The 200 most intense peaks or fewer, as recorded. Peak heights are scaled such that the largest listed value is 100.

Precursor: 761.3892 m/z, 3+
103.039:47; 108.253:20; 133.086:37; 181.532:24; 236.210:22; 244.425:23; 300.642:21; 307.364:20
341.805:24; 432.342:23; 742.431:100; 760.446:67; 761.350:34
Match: LWNKISRWMLGC[Carbamidomethyl]YDALQK, tentative, 60%
Identified fragments:
b6 742.431

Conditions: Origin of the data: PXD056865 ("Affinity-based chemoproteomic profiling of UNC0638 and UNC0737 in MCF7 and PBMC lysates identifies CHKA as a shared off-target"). The sample was obtained from Homo sapiens. Conditions of this sample: strain: MCF7; material: whole cell lysate; extract: affinity pull-down on immobilised UNC0965 (biotinylated UNC0638). The digesting enzyme was trypsin. What were the spectra measured on? Q Exactive. Charge deconvolution was applied to those fragments whose charge was readable.